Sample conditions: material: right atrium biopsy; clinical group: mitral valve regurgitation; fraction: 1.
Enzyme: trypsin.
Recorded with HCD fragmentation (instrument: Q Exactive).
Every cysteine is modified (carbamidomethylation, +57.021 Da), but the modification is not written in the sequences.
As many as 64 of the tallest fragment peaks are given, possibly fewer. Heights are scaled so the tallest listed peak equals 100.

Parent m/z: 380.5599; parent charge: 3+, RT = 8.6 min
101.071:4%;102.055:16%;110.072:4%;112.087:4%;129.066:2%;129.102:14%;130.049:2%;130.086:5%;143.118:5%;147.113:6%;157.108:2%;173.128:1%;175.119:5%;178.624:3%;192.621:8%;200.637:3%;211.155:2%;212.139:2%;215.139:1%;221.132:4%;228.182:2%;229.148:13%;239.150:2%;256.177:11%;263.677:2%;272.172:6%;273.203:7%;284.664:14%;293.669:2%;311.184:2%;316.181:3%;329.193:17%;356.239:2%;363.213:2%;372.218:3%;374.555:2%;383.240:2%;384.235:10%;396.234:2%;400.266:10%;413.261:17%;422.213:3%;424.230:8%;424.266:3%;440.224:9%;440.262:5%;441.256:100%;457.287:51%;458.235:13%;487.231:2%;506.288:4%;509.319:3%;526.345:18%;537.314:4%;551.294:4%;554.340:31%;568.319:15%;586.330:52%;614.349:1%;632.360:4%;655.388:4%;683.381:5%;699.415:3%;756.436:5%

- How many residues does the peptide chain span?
  10 residues in total.

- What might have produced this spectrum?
  RVQGLEGPRK
Certainty: 0.99

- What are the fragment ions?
  y1: 147.113
y3: 400.266
y3^2+: 200.637
y4: 457.287
y4^2+: 229.148
y5: 586.330
y5^2+: 293.669
y6: 699.415
y7: 756.436
b2: 256.177
b3: 384.235
b3^2+: 192.621
b4: 441.256
b4^2+: 221.132
b5: 554.340
b6: 683.381
y1-18: 129.102
y1-17: 130.086
y3-17: 383.240
y4-17: 440.262
y5-18: 568.319
y5-18^2+: 284.664
b2-17: 239.150
b4-17: 424.230
b5-17: 537.314
a2: 228.182
a3: 356.239
a4: 413.261
a5: 526.345
a6: 655.388
p-18^3+: 374.555
int(GPR): 311.184
int(EGPR): 440.224
imm. Q: 101.071
imm. E: 102.055
imm. R-17: 112.087

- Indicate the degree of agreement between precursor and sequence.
  The theoretical m/z is 380.5596, which gives an error of +0.7 ppm.